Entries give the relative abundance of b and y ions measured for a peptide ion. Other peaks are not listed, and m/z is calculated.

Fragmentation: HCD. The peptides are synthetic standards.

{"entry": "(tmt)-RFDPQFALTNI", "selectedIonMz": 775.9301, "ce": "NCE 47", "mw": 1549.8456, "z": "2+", "MZ": [132.1019, 246.1448, 386.2713, 437.2426, 510.7769, 533.3397, 546.2954, 648.3667, 745.4194, 873.4780, 1020.5464, 1091.5835], "abundance": [0.016, 0.049, 0.213, 0.623, 0.213, 0.115, 0.131, 1.000, 0.049, 0.197, 0.066, 0.033], "annotation": ["y1+", "y2+", "b1+", "b5++", "b6++", "b2+", "b7++", "b3+", "b4+", "b5+", "b6+", "b7+"]}

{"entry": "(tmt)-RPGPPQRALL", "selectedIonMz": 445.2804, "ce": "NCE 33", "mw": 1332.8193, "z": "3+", "MZ": [132.1019, 193.6393, 245.1860, 270.6764, 319.2028, 386.2713, 397.7478, 431.7585, 472.3242, 600.3828, 697.4355, 794.4883, 948.5625], "abundance": [0.406, 0.203, 0.109, 0.359, 0.156, 0.094, 0.266, 0.219, 0.094, 0.141, 1.000, 0.156, 0.125], "annotation": ["y1+", "b1++", "y2+", "b3++", "b4++", "b1+", "y7++", "b6++", "y4+", "y5+", "y6+", "y7+", "y9+"]}

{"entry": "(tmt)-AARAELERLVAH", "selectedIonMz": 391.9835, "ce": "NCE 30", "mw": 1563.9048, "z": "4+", "MZ": [156.0768, 220.1368, 227.1139, 264.6764, 298.1874, 300.1950, 301.2073, 326.1823, 362.7086, 364.7163, 372.2444, 376.2225, 413.9172, 419.2507, 421.2583, 439.2664, 446.9400, 470.6190, 483.7720, 485.7796, 519.2905, 563.8301, 620.3722, 669.9064], "abundance": [0.980, 0.020, 0.190, 0.110, 0.090, 0.020, 0.110, 0.070, 0.020, 0.250, 0.110, 0.470, 0.220, 0.090, 0.150, 0.050, 0.620, 1.000, 0.060, 0.230, 0.050, 0.020, 0.010, 0.060], "annotation": ["y1+", "y4++", "y2+", "b3++", "y5++", "b4++", "b1+", "y3+", "y6++", "b5++", "b2+", "b8+++", "b9+++", "y7++", "b6++", "y4+", "b10+++", "b11+++", "y8++", "b7++", "y9++", "b8++", "b9++", "b10++"]}

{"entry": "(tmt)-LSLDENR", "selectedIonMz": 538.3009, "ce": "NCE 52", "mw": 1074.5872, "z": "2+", "MZ": [175.1190, 289.1619, 343.2543, 418.2045, 430.2863, 533.2314, 543.3704, 646.3155, 658.3973, 733.3475, 787.4399], "abundance": [1.000, 0.710, 0.490, 0.460, 0.690, 0.060, 0.130, 0.020, 0.500, 0.060, 0.020], "annotation": ["y1+", "y2+", "b1+", "y3+", "b2+", "y4+", "b3+", "y5+", "b4+", "y6+", "b5+"]}

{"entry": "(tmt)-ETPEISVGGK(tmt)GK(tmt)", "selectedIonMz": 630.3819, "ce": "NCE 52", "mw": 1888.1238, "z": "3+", "MZ": [359.2128, 376.2757, 424.2919, 433.2972, 452.8026, 460.2605, 502.3369, 545.8528, 557.3132, 602.3949, 686.3558, 715.4426, 790.5551, 799.4399, 886.4719, 904.5980, 1003.6664, 1090.6985], "abundance": [1.000, 0.130, 0.010, 0.240, 0.030, 0.430, 0.020, 0.020, 0.020, 0.010, 0.280, 0.010, 0.010, 0.050, 0.030, 0.060, 0.010, 0.030], "annotation": ["b1+", "y1+", "y4++", "y2+", "y5++", "b2+", "y6++", "y7++", "b3+", "y8++", "b4+", "y10++", "y3+", "b5+", "b6+", "y5+", "y6+", "y7+"]}

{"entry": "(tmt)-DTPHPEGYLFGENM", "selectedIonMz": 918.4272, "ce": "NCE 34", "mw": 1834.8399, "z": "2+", "MZ": [150.0583, 264.1013, 345.1971, 446.2448, 450.1653, 482.2403, 543.2976, 563.7720, 597.2337, 620.3140, 680.3565, 693.8482, 710.3178, 722.3589, 777.4092, 786.8802, 843.9017, 906.4518, 963.4733, 1126.5366, 1156.4979, 1239.6207], "abundance": [0.060, 0.190, 0.270, 0.420, 0.020, 0.980, 0.050, 1.000, 0.030, 0.350, 0.940, 0.070, 0.010, 0.060, 0.010, 0.060, 0.030, 0.060, 0.050, 0.070, 0.020, 0.040], "annotation": ["y1+", "y2+", "b1+", "b2+", "y4+", "b7++", "b3+", "b8++", "y5+", "b9++", "b4+", "b10++", "y6+", "b11++", "b5+", "b12++", "b13++", "b6+", "b7+", "b8+", "y10+", "b9+"]}

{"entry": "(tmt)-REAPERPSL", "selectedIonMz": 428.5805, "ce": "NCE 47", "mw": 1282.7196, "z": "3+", "MZ": [132.1019, 193.6393, 219.1339, 258.1606, 293.6791, 316.1867, 342.2055, 349.6952, 385.2138, 386.2713, 406.7268, 472.2878, 515.3139, 601.3304, 683.4038, 698.3832, 769.4203, 812.4464, 898.4629], "abundance": [0.160, 1.000, 0.220, 0.650, 0.720, 0.430, 0.190, 0.030, 0.030, 0.170, 0.730, 0.260, 0.110, 0.250, 0.030, 0.400, 0.200, 0.200, 0.050], "annotation": ["y1+", "b1++", "y2+", "b2++", "b3++", "y3+", "b4++", "y6++", "y7++", "b1+", "b5++", "y4+", "b2+", "y5+", "b4+", "y6+", "y7+", "b5+", "y8+"]}